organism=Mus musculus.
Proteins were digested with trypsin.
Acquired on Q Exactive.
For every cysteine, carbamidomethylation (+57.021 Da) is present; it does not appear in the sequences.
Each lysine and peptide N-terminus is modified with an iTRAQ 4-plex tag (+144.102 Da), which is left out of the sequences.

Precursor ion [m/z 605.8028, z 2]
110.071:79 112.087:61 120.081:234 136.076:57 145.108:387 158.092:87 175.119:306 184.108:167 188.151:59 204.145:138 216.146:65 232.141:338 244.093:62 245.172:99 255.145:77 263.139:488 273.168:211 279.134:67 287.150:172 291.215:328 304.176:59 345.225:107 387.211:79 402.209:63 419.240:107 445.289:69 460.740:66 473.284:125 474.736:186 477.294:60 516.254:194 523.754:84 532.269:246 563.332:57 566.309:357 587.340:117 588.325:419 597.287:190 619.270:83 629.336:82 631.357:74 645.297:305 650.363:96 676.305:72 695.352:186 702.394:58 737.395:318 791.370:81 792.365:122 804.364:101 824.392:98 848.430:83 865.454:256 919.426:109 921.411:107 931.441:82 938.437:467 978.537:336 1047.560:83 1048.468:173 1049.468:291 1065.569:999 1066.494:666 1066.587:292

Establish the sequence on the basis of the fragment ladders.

The precursor appears at m/z 605.8028 with charge 2+; its neutral mass is 1209.591 Da.

y series from the C-terminal end, starting value H2O + H+ (19.018):
y2 263.139: +244.121 = a gap that fits F + P, or L/I + M (order open)
y3 419.240: +156.101 = R
y4 566.309: +147.069 = F
y5 695.352: +129.043 = E
y6 824.392: +129.040 = E
y7 938.437: +114.045 = N
Gap from the last y ion to MH+: 272.16 = Q with the terminal +144.10

b-ion series, N-terminus onward, starting at 1.007 (a proton):
b1 273.168: +272.161 = Q with the terminal +144.10
b2 387.211: +114.043 = N
b3 516.254: +129.043 = E
b4 645.297: +129.043 = E
b5 792.365: +147.068 = F
(MH+ - H2O) less the final b ion: 400.22 = residues not identified by this step

So far the sequence reads QNEEFR<244.121>, with masses in place of the unread parts.

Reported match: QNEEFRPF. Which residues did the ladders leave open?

244.121: PF, 244.121 by calculation
Total: 1209.590 Da calculated, 1209.591 Da from the precursor.

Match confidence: 99%
Annotated peaks: 112.09: imm. R-NH3 | 120.08: imm. F | 145.11: intact tag | 245.17: a_1 | 263.14: y_2 | 273.17: b_1 | 387.21: b_2 | 419.24: y_3 | 474.74: b_6 2+ | 516.25: b_3 | 566.31: y_4 | 597.29: prec-NH3 2+ | 645.30: b_4 | 695.35: y_5 | 792.37: b_5 | 824.39: y_6 | 921.41: y_7-NH3 | 931.44: b_6-NH3 | 938.44: y_7